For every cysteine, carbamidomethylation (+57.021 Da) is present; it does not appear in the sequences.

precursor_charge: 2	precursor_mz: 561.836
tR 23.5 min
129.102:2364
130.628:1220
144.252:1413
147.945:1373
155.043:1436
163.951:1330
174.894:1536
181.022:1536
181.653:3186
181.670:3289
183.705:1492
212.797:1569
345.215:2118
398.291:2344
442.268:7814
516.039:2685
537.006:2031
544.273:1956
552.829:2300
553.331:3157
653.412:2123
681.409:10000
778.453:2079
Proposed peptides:
1. KLRPGEPPTK - good
Modifications: none | Chemical formula: C50H87N15O14 | Intensity explained: 57% | Protein: DNA-directed RNA polymerase subunit beta (rpoB, P9WGY9) | Residues: 280-289 | Order taken from the database: K1-R3, P4-E6, P8-K10
Annotated peaks:
129.102:2364 = y(1)-H2O
130.628:1220 = unknown
144.252:1413 = unknown
147.945:1373 = unknown
155.043:1436 = unknown
163.951:1330 = unknown
174.894:1536 = unknown
181.022:1536 = unknown
181.653:3186 = unknown
181.670:3289 = unknown
183.705:1492 = unknown
212.797:1569 = unknown
345.215:2118 = y(3)
398.291:2344 = b(3)
442.268:7814 = y(4)
516.039:2685 = unknown
537.006:2031 = unknown
544.273:1956 = unknown
552.829:2300 = p-H2O 2+
553.331:3157 = p-NH3 2+
653.412:2123 = a(6)
681.409:10000 = b(6)
778.453:2079 = b(7)

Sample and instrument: Organism: Mycobacterium tuberculosis H37Rv. The peptides come from proteins digested with trypsin. Data were collected on Orbitrap Eclipse.